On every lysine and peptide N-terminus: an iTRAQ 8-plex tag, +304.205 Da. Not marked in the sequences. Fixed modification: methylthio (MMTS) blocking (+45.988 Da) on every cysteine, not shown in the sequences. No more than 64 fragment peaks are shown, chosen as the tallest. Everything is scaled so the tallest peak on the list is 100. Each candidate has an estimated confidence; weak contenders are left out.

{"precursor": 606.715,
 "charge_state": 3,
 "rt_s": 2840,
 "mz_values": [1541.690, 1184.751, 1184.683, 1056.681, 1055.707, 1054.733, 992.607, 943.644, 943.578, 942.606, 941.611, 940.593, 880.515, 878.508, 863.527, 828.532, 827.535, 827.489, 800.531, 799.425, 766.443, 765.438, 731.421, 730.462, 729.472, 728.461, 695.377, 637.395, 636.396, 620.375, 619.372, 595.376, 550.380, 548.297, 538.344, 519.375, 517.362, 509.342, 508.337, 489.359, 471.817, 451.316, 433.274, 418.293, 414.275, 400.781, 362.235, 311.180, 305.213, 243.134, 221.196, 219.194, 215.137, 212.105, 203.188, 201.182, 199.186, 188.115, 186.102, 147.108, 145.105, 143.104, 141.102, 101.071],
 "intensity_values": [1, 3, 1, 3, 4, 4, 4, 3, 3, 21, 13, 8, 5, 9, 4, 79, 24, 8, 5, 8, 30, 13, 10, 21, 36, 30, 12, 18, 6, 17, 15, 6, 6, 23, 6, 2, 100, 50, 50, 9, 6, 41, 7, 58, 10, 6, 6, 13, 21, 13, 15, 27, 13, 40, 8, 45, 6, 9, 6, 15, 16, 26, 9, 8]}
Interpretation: IVPNVLLEQGK - 99%
Elemental formula: C69[13C]14H144N20[15N]2O22; Share of listed intensity explained: 36%; Bonds covered: 9 of 10; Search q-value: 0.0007; Protein match: Citrate synthase, mitochondrial (CS, O75390); Precursor neutral mass: 1817.123 Da
Annotation: 517.362 -> b(2), 418.293 -> b(1), 508.337 -> y(2), 451.316 -> y(1), 728.461 -> b(4), 827.535 -> b(5), 305.213 -> whole tag, 619.372 -> y(3)-NH3, 765.438 -> y(4), 878.508 -> y(5), 489.359 -> a(2), 940.593 -> b(6), 101.071 -> immonium Q, 636.396 -> y(3)

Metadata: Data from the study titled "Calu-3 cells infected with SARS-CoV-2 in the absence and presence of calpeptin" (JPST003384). Origin (species): Homo sapiens. Sample details: strain: Calu-3; material: cells. Peptides were produced with trypsin as the protease. MS used: TripleTOF 5600.